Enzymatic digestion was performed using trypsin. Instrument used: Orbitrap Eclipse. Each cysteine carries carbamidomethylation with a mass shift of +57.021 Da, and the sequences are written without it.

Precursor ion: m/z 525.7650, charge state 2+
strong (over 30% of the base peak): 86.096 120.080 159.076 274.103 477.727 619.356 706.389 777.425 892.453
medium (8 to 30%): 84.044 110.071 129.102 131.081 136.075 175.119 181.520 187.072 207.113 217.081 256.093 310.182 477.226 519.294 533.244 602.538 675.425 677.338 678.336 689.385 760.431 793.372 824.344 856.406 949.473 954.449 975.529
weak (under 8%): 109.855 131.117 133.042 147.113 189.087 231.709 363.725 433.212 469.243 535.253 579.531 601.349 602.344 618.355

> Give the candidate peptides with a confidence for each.
TGDASPTFVR, probability 0.99

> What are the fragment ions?
619.356	y5
706.389	y6
777.425	y7
892.453	y8
274.103	b3
159.076	b2
120.080	immonium F
175.119	y1
949.473	y9
131.081	a2
187.072	DA internal
310.182	y5++
256.093	b3-H2O
601.349	y5-H2O

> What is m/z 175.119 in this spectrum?
That peak, m/z 175.119, is y1: the last residue (R), charge 1+.

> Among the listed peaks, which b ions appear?
b2 and b3.

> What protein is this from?
Histidine acid phosphatase superfamily protein (TGME49_204080, S8F8Z3), residues 511 to 520.

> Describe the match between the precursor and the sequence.
The error is +1.2 ppm, given a calculated m/z of 525.7644.